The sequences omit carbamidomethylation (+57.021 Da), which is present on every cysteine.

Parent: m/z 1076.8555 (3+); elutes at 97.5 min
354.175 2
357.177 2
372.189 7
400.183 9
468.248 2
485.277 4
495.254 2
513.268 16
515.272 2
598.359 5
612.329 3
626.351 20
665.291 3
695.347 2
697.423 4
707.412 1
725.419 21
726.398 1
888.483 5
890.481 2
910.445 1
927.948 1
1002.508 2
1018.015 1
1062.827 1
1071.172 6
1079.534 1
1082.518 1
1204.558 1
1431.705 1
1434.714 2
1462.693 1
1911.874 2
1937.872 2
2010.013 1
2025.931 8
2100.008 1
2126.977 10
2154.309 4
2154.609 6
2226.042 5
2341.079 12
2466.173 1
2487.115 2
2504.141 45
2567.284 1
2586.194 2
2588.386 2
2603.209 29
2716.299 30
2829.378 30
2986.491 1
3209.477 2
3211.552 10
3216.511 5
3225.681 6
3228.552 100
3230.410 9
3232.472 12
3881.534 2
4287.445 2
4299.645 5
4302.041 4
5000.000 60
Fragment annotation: 665.29 is y5, 1434.71 is y11, 927.95 is y15^2, 1911.87 is y16 +G, 2025.93 is y17 +N, 2126.98 is y18 +T, 2226.04 is y19 +V, 2341.08 is y20 +D, 2504.14 is y21 +Y, 2603.21 is y22 +V, 2716.30 is y23 +I, 2829.38 is y24 +I, 400.18 is b5, 513.27 is b6 +I, 626.35 is b7 +I, 725.42 is b8 +V, 888.48 is b9 +Y, 2487.12 is y21-NH3, 2586.19 is y22-NH3, 495.25 is b6-H2O, 707.41 is b8-H2O, 372.19 is a5, 598.36 is a7, 697.42 is a8, 1071.17 is parent-NH3^3, 3228.55 is parent
Plausible peptides: {"GADGVIIVYDVTNGDSFANLKDWITEMER": "90%"}
Modifications: none
Monoisotopic mass: 3227.5445 Da
Intensity explained: 69%

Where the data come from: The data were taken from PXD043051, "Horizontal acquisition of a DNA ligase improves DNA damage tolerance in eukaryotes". Taxonomy: Adineta vaga. Experimental condition: material: whole animal soluble protein extract. The protease used was trypsin. The peptides were measured on timsTOF Pro.